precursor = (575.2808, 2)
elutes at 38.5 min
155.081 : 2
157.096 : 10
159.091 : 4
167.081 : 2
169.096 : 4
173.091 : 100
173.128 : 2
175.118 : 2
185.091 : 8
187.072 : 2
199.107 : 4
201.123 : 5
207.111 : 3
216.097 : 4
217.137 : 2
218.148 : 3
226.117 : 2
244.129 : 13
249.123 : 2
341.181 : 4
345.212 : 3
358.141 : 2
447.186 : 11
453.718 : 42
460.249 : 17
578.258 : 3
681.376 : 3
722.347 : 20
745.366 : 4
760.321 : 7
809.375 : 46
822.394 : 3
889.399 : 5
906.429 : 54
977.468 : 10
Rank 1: TAAPSFDNQAK, probability 99%
Mods: none; Theoretical neutral mass: 1148.5462 Da; Cleavages seen: 6 of 10; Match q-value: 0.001
Fragment assignments: {"b2": 173.091, "y8": 906.429, "y7": 809.375, "y8++": 453.718, "y6": 722.347, "y4": 460.249, "b3": 244.129, "int. PSFD": 447.186, "int. PS-CO": 157.096, "y9": 977.468, "int. PS": 185.091, "y2-NH3": 201.123, "y8-NH3": 889.399, "int. AP": 169.096, "b4": 341.181, "y2": 218.148, "b3-H2O": 226.117, "int. PS-H2O": 167.081, "b2-H2O": 155.081}

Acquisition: Proteolytic enzyme: trypsin. Measured on Q Exactive.